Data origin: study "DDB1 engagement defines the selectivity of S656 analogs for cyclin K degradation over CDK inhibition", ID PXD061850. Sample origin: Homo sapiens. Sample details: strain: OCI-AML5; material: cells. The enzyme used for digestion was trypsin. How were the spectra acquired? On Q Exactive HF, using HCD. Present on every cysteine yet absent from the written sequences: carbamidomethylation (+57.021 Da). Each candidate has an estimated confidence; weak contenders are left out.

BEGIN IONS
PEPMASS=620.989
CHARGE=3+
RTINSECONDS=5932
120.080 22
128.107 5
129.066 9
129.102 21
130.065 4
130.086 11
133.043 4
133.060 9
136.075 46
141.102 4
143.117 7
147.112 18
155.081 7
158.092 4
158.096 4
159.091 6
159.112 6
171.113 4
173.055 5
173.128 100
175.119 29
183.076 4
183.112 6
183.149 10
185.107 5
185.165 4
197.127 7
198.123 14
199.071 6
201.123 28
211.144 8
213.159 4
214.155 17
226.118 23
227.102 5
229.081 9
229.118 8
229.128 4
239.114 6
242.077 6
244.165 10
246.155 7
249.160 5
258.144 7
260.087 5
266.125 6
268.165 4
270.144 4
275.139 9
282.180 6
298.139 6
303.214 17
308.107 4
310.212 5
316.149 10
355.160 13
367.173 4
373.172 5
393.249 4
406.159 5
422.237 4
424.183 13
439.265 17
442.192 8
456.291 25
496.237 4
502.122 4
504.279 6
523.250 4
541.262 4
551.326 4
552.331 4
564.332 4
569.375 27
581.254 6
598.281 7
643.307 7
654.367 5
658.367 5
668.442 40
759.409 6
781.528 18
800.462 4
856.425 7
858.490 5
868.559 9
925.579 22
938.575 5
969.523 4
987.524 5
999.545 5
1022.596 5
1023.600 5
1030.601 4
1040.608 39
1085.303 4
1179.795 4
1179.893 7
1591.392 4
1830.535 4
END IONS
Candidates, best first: {"[+26.0157]-AQESVGIYEVTHQFVK": "90%"}
Modifications: an acetaldehyde adduct on the N-terminus; Backbone bonds with an ion: 10 of 15; From protein: CXXC motif containing zinc binding protein (CZIB, Q9NWV4); Taxon: Homo sapiens; Residues whose order the peaks leave open: A1-Q2, I7-Y8, E9-V10, H12-Q13, F14-V15
Annotated peaks: {"147.112": "y1", "393.249": "y3", "197.127": "y3^2", "658.367": "y5", "759.409": "y6", "987.524": "y8", "226.118": "b2", "355.160": "b3", "442.192": "b4", "541.262": "b5", "598.281": "b6", "129.102": "y1-18", "130.086": "y1-17", "504.279": "y4-17", "424.183": "b4-18", "523.250": "b5-18", "581.254": "b6-17", "856.425": "b8-18", "198.123": "a2", "298.139": "internal ESV-18", "316.149": "internal ESV", "367.173": "internal THQ", "373.172": "internal ESVG", "120.080": "imm(F)", "136.075": "imm(Y)"}